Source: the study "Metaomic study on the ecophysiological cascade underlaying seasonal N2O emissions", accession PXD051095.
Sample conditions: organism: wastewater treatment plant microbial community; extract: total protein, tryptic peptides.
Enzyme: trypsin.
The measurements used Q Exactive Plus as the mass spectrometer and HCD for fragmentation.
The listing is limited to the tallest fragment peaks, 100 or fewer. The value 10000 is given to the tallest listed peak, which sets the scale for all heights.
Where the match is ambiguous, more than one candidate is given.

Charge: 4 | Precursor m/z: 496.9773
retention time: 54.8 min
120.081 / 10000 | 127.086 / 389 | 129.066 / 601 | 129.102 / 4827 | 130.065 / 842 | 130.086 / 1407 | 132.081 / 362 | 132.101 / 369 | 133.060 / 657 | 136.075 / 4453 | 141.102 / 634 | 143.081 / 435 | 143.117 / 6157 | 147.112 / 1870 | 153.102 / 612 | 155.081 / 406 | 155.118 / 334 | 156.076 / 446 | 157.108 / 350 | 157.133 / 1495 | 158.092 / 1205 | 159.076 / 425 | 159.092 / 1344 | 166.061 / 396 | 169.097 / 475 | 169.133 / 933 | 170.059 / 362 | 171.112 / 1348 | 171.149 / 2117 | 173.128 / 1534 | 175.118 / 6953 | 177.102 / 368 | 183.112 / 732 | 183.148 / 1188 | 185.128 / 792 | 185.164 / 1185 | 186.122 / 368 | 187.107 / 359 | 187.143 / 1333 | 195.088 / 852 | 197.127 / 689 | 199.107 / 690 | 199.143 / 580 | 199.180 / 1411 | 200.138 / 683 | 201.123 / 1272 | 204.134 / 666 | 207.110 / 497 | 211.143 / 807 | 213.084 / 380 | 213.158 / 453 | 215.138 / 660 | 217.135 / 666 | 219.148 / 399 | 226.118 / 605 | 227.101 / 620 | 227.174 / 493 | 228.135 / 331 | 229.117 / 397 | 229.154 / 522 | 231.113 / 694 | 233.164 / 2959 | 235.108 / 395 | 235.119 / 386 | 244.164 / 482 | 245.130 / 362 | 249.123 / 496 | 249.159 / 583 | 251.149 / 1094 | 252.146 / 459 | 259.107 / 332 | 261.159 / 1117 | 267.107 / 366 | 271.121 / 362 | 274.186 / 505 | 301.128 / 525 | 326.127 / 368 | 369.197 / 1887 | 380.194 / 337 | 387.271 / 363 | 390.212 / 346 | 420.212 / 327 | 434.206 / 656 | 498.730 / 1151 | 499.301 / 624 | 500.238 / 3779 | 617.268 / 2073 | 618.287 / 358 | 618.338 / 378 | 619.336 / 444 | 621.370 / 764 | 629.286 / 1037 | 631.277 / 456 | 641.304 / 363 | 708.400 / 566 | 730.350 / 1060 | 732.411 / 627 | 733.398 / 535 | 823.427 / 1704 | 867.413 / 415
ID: MRVDDLHEFNPMMGHR 99%
Mods: none
Error: -3.3 ppm
Explained intensity: 30%
Matched peaks: y1 +R at 175.12 | y3 +GH at 369.20 | y4 +M at 500.24 | y5 +M at 631.28 | b5 at 617.27 | b6 +L at 730.35 | b7 +H at 867.41 | b7++ at 434.21 | b8++ +E at 498.73 | b10++ +FN at 629.29 | y1-H2O at 157.11 | y1-NH3 at 158.09 | b2-NH3 at 271.12 | internal-MGH at 326.13 | internal-LHE at 380.19 | immonium F at 120.08